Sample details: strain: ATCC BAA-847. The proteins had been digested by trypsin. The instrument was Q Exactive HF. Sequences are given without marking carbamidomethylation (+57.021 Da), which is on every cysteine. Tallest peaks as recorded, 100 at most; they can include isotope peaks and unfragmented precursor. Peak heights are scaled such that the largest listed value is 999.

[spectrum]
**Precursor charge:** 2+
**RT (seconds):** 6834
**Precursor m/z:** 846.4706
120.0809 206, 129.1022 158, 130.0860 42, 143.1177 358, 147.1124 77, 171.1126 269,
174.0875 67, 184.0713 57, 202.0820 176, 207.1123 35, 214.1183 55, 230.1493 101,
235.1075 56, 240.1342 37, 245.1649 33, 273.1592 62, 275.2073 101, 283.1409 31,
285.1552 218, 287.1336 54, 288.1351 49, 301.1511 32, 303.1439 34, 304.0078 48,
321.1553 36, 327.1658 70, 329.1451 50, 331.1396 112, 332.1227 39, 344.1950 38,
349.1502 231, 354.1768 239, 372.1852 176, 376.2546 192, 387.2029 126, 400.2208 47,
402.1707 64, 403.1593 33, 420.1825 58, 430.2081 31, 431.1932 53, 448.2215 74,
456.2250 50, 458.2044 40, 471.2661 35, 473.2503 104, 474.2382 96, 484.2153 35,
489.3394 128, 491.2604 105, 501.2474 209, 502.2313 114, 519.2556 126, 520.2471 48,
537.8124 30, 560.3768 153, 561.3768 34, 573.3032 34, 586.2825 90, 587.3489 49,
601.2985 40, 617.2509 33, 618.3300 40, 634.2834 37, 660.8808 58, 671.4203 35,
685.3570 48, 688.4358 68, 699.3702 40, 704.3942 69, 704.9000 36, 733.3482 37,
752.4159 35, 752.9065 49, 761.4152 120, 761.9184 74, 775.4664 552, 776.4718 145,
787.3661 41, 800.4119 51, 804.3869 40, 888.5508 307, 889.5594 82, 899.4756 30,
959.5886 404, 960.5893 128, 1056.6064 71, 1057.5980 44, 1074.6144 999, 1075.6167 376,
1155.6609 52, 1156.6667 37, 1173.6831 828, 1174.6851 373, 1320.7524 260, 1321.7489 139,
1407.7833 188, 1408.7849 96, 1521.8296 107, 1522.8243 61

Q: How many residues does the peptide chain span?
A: 16 residues in total.

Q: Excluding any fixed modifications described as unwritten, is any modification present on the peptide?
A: No modifications to list.

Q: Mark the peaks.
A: {"147.1124": "y(1)", "275.2073": "y(2)", "376.2546": "y(3)", "489.3394": "y(4)", "560.3768": "y(5)", "688.4358": "y(6)", "775.4664": "y(7)", "888.5508": "y(8)", "959.5886": "y(9)", "1074.6144": "y(10)", "537.8124": "y(10)++", "1173.6831": "y(11)", "587.3489": "y(11)++", "1320.7524": "y(12)", "660.8808": "y(12)++", "1407.7833": "y(13)", "704.3942": "y(13)++", "1521.8296": "y(14)", "761.4152": "y(14)++", "171.1126": "b(2)", "285.1552": "b(3)", "372.1852": "b(4)", "519.2556": "b(5)", "618.3300": "b(6)", "733.3482": "b(7)", "804.3869": "b(8)", "129.1022": "y(1)-H2O", "130.0860": "y(1)-NH3", "1056.6064": "y(10)-H2O", "752.4159": "y(14)-H2O++", "752.9065": "y(14)-NH3++", "354.1768": "b(4)-H2O", "501.2474": "b(5)-H2O", "502.2313": "b(5)-NH3", "601.2985": "b(6)-NH3", "787.3661": "b(8)-NH3", "143.1177": "a(2)", "344.1950": "a(4)", "491.2604": "a(5)", "174.0875": "int(NS-CO)", "184.0713": "int(NS-H2O)", "202.0820": "int(NS)", "207.1123": "int(SF-CO)", "214.1183": "int(VN)", "230.1493": "int(TK)", "235.1075": "int(SF)", "283.1409": "int(VNS-H2O)", "287.1336": "int(SQA)", "301.1511": "int(VNS)", "331.1396": "int(NSF-H2O)", "349.1502": "int(NSF)", "400.2208": "int(AISQ)", "448.2215": "int(VNSF)", "120.0809": "imm. F", "561.3768": "y(5) isotope", "704.9000": "y(13)++ isotope", "761.9184": "y(14)++ isotope", "776.4718": "y(7) isotope", "889.5594": "y(8) isotope", "960.5893": "y(9) isotope", "1075.6167": "y(10) isotope", "1174.6851": "y(11) isotope", "1321.7489": "y(12) isotope", "1408.7849": "y(13) isotope", "1522.8243": "y(14) isotope"}

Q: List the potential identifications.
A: AVNSFVDAISQALTKK
Posterior probability: 99%

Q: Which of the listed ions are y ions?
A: y1, y2, y3, y4, y5, y6, y7, y8, y9, y10, y11, y12, y13 and y14.